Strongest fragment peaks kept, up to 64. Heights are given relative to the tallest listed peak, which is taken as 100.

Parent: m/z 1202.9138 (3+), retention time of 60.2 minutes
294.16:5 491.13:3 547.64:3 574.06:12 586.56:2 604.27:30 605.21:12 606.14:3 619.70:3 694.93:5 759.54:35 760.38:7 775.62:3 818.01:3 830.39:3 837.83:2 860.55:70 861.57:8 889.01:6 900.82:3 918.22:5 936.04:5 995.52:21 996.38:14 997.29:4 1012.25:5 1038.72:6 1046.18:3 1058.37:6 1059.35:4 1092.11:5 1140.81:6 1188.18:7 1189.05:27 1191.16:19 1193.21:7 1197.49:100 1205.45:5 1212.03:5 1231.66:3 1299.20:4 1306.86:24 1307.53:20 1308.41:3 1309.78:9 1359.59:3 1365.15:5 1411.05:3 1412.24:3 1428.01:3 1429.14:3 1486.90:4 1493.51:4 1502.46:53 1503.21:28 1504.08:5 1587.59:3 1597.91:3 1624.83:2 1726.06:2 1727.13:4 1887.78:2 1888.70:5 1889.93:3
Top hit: VGHVTERTDASNASSFLDSDELERTGIDLGTTGR
Confidence: fairly confident
Close rivals: none in contention
Mods: none | Elemental formula: C148H240N46O59 | Theoretical neutral mass: 3605.7194 Da | Neutral mass: 3605.720 Da
Matched peaks:
y16^2: 860.55
b28^2: 1502.46
y14^2: 759.54
y6: 604.27
y25^2: 1306.86
b9: 995.52
b9 M+1: 996.38
y11^2: 574.06
y17^2: 918.22
y13^2: 694.93
b3: 294.16
y5: 491.13
b25^2: 1359.59
b16^2: 830.39
y32^2: 1726.06
b18: 1887.78

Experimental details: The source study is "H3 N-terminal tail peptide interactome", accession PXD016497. This sample is of Xenopus laevis origin. Sample conditions: material: egg extract; extract: biotinylated H3.3 N-terminal tail peptide pull-down, streptavidin beads. The proteins underwent trypsin digestion. Acquisition details: instrument Orbitrap Fusion, fragmentation HCD. The fragment scans are low resolution (about ±0.5 m/z).